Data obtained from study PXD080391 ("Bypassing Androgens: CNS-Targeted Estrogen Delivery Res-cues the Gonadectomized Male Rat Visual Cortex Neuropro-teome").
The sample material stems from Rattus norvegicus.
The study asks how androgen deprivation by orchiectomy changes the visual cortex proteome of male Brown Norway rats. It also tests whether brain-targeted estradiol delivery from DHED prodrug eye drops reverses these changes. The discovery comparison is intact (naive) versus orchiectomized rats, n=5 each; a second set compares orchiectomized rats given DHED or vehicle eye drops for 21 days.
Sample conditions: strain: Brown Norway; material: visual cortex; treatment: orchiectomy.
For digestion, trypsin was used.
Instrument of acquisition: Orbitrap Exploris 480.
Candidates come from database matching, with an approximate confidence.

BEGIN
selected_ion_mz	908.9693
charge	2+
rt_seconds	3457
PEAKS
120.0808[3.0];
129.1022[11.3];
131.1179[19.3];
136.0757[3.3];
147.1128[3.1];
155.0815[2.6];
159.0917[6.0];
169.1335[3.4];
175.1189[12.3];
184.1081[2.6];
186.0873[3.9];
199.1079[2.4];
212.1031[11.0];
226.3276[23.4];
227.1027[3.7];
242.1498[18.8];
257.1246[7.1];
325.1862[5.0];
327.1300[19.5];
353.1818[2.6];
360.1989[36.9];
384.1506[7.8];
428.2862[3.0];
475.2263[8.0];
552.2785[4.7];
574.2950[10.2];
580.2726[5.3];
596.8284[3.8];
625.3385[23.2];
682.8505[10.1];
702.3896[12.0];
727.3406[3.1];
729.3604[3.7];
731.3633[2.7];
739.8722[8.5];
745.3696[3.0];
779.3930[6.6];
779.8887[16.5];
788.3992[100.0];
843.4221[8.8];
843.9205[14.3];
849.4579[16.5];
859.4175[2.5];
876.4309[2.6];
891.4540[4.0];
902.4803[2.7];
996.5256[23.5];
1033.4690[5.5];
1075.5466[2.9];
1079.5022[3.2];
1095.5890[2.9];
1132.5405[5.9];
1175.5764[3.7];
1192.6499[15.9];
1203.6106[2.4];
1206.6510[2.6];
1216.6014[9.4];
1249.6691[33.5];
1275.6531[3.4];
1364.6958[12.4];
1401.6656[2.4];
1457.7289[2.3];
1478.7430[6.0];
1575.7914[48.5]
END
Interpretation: IQPNDGPVFFKVDGQR [99%]
Calculated monoisotopic mass: 1815.9268 Da; Precursor mass error: -1.5 ppm; Intensity explained: 76%; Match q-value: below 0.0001; Order not fixed by the main ion series: I1-Q2, G14-Q15
Assigned peaks:
imm F	120.0808
int(GP)	155.0815
y1	175.1189
int(PN-CO)	184.1081
int(GQ)	186.0873
int(PN)	212.1031
b2	242.1498
int(PND)	327.1300
y3	360.1989
int(PNDG)	384.1506
y4	475.2263
y5	574.2950
int(PNDGPV)	580.2726
y10²⁺	596.8284
y11²⁺	625.3385
y12²⁺	682.8505
y6	702.3896
y13-NH3²⁺	731.3633
y13²⁺	739.8722
y14-H2O²⁺	779.3930
y14-NH3²⁺	779.8887
y14²⁺	788.3992
y15-H2O²⁺	843.4221
y15-NH3²⁺	843.9205
y7	849.4579
y8	996.5256
y9	1095.5890
y10	1192.6499
y11	1249.6691
y12	1364.6958
y13	1478.7430
y14	1575.7914